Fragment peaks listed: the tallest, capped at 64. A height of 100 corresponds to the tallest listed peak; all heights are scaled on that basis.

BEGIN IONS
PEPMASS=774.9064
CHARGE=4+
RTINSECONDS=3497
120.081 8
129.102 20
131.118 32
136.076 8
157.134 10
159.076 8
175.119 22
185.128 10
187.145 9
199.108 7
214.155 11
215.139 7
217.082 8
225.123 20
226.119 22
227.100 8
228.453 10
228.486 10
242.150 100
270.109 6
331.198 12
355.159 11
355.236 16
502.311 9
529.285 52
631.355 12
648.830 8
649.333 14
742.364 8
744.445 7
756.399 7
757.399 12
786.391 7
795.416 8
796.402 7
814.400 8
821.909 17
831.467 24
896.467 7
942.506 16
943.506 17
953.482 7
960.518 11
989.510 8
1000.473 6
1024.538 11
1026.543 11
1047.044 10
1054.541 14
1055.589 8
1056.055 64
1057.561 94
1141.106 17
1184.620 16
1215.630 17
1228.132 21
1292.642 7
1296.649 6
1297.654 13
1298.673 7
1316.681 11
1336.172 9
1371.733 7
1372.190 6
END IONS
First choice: IQIASESSGIPERPCVLTGTPESIEQAKR
Conf.: firm, 99%
Other candidates: none in contention
PTMs: none; Theoretical neutral mass: 3095.5921 Da; Intensity explained: 66%; Cleavages seen: 17 of 28; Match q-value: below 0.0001; Protein match: Far upstream element-binding protein 3 (FUBP3, Q96I24); Taxon: Homo sapiens; Residues the ladder does not order: I1-Q2, G9-I10, P11-L17, G19-T20, Q26-K28
Interpreted peaks: internal IA-CO 157.13, internal AS 159.08, y_1 175.12, internal IA 185.13, internal LT-CO 187.15, internal TP 199.11, a_2 214.16, internal LT 215.14, internal SE 217.08, b_2-NH3 225.12, b_2 242.15, b_3 355.24, y_4 502.31, y_9++ 529.29, y_5 631.36, y_6 744.45, y_14-NH3++ 756.40, y_7 831.47, y_8-H2O 942.51, y_8-H2O 13C 943.51, y_8 960.52, y_19-H2O++ 1047.04, y_19++ 1056.06, y_9 1057.56, y_21++ 1141.11, y_22++ 1184.62, y_11 1215.63, y_23++ 1228.13, y_24++ 1292.64, y_12-H2O 1298.67, y_12 1316.68, y_25++ 1336.17

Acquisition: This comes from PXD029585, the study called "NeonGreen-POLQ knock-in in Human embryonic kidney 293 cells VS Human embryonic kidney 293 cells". Sample species: Homo sapiens. Pull-down of endogenously NeonGreen-tagged DNA polymerase theta (Polθ) from nuclear extracts of HEK-293T knock-in cells to identify its binding partners, compared with the same beads incubated in extracts of untagged parental HEK cells. The study addresses how Polθ repairs DNA double-strand breaks in mitosis and interacts with homologous recombination proteins; three independent experiments were analysed. Recorded for this sample: strain: HEK-293T; material: nuclear extract; extract: mNeonGreen-Trap immunoprecipitation. Peptides were produced with trypsin as the protease. Instrument: Orbitrap Exploris 480, HCD.